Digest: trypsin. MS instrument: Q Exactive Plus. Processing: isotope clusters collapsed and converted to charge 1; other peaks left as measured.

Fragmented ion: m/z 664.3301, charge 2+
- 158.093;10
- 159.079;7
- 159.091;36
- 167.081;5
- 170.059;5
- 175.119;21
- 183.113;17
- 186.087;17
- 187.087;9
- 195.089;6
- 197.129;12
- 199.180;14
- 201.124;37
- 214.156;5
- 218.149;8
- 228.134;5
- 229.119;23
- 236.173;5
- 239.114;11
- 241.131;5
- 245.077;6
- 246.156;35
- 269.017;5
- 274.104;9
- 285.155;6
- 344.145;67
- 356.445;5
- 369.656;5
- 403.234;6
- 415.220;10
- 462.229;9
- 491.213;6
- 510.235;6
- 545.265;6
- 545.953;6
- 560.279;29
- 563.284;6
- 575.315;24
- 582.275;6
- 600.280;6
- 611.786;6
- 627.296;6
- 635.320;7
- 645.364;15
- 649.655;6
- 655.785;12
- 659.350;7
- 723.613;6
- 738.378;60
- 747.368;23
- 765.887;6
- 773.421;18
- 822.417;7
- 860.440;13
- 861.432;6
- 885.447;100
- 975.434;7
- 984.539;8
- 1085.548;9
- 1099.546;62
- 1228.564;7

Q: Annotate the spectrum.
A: y(1)-NH3 at 158.093; y(1) at 175.119; a(2) at 201.124; b(2) at 229.119; internal ED at 245.077; y(2) at 246.156; b(3) at 344.145; y(4) at 462.229; internal EDVF at 491.213; y(5) at 575.315; y(6) at 738.378; y(7) at 885.447; y(9) at 1099.546

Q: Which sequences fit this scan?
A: VEDVFYITDAR, probability 99%

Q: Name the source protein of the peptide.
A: Bifunctional uridylyltransferase/uridylyl-removing enzyme (glnD, Q9Z9H0), residues 854 to 864.

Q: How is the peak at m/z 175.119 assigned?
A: m/z 175.119 is y(1): the last residue (R), charge 1+.